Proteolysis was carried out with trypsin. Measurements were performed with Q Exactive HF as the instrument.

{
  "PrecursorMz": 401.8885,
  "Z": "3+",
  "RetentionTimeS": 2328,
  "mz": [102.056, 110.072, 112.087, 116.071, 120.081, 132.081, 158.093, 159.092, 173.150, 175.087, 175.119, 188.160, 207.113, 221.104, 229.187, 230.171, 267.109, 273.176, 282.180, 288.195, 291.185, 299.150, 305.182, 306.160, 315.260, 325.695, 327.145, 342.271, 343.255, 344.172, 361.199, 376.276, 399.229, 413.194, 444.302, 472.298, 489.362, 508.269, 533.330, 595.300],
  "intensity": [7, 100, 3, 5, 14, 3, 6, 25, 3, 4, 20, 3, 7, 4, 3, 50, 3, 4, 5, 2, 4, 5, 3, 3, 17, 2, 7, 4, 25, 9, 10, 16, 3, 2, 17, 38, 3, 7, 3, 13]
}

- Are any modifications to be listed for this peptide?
  Yes. To be listed: a TMT 6/10/11-plex tag on the N-terminus.

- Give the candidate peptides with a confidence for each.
  [TMT6plex]-IEHSFWR
Estimated confidence: almost certain
Alternatives: none

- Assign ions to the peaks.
  102.056 (Imm-E) | 110.072 (Imm-H) | 112.087 (Imm-R-NH3) | 120.081 (Imm-F) | 158.093 (y1-NH3) | 159.092 (Imm-W) | 175.119 (y1) | 230.171 (whole tag) | 267.109 (EH internal) | 305.182 (b3++) | 315.260 (a1) | 343.255 (b1) | 344.172 (y2-NH3) | 361.199 (y2) | 444.302 (a2) | 472.298 (b2) | 508.269 (y3) | 595.300 (y4)

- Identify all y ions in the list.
  y1, y2, y3 and y4.

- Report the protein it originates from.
  DNA damage-binding protein 1 (Ddb1, Q3U1J4), residues 1068 to 1074.

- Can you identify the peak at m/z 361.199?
  Identity of m/z 361.199: y2 - the last 2 residues (WR), charge 1+.

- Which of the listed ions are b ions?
  b1, b2 and b3.